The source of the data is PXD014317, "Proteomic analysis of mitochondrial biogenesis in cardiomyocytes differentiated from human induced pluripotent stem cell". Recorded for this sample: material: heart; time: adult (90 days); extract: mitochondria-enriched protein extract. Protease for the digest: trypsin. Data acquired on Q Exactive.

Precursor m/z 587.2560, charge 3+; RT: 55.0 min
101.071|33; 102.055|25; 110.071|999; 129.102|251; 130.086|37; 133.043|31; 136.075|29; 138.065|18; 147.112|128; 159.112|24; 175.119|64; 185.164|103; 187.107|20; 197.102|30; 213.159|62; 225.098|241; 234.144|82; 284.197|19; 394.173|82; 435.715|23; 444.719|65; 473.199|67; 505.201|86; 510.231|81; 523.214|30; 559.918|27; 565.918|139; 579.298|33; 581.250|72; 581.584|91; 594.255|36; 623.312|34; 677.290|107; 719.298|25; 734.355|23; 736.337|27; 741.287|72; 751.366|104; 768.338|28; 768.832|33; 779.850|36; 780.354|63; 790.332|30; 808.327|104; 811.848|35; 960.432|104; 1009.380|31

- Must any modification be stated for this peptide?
  Yes. To report: oxidation on M10 and carbamidomethylation on C13.

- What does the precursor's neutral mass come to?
  From (m/z − 1.00728) × 3 we get 1758.746 Da.

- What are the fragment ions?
  Imm-Q = 101.071, Imm-E = 102.055, Imm-H = 110.071, y1-H2O = 129.102, y1-NH3 = 130.086, Imm-C(cam) = 133.043, y1 = 147.112, internal-SV-CO = 159.112, internal-SV = 187.107, a2 = 197.102, b2 = 225.098, y2 = 234.144, y3 = 394.173, b8-H2O^2 = 435.715, b8^2 = 444.719, y8-CH4SO^2 = 473.199, y8^2 = 505.201, b5 = 510.231, y4 = 523.214, p-CH4SO^3 = 565.918, p-H2O^3 = 581.250, p-NH3^3 = 581.584, y5 = 594.255, b6 = 623.312, y6-CH4SO = 677.290, b7-NH3 = 734.355, y13-CH4SO^2 = 736.337, y6 = 741.287, b7 = 751.366, y13^2 = 768.338, y14-CH4SO^2 = 779.850, y14-CH4SO^2 13C = 780.354, y7-CH4SO = 808.327, y14^2 = 811.848, y8 = 1009.380

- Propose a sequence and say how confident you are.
  - HSVGELQHMM(ox)AEC(cam)SK | 0.95
- HSVGELQHM(ox)MAEC(cam)SK | 0.05